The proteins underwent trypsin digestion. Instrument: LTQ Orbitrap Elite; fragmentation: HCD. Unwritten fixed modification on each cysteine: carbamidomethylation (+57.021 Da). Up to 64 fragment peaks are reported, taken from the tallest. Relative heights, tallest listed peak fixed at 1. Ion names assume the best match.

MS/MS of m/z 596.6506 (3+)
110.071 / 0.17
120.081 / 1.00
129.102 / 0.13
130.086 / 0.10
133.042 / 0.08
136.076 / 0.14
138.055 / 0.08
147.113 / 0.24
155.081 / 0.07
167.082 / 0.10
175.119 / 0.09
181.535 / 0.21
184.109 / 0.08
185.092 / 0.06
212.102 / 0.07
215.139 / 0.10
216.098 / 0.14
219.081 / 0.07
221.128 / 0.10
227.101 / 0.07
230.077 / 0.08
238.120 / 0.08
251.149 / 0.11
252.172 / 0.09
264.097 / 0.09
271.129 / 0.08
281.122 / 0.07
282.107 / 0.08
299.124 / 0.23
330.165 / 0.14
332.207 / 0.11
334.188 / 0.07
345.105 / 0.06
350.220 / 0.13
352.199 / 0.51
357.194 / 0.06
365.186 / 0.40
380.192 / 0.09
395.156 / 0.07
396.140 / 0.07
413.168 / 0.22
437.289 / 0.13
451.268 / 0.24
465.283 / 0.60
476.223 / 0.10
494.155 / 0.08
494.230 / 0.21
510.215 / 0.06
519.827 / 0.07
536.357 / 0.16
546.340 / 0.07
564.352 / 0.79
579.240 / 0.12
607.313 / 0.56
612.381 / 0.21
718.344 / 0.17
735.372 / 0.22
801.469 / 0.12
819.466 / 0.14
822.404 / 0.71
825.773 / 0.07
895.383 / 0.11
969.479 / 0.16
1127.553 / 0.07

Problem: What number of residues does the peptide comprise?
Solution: Its length is 16 residues.

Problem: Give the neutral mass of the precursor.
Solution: Neutral mass = 3 × (m/z − 1.00728) = 1786.930 Da.

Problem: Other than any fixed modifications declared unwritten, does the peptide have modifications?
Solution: None.

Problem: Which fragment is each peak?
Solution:
| m/z | ion |
|---|---|
| 110.071 | imm(H) |
| 120.081 | imm(F) |
| 129.102 | y1-H2O |
| 130.086 | y1-NH3 |
| 147.113 | y1 |
| 155.081 | internal PG |
| 215.139 | b2 |
| 216.098 | internal SQ |
| 219.081 | internal SM |
| 251.149 | internal HL |
| 330.165 | internal LES |
| 334.188 | b3-H2O |
| 350.220 | internal HLV |
| 352.199 | b3 |
| 365.186 | y3 |
| 437.289 | a4 |
| 451.268 | internal THLV |
| 465.283 | b4 |
| 476.223 | y4-H2O |
| 494.230 | y4 |
| 536.357 | a5 |
| 546.340 | b5-H2O |
| 564.352 | b5 |
| 607.313 | y5 |
| 718.344 | y6-NH3 |
| 735.372 | y6 |
| 801.469 | b8-H2O |
| 822.404 | y7 |
| 969.479 | y8 |

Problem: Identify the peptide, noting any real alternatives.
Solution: ITHLVPGTFSQLESMK
How sure: firm
Other contenders: n/a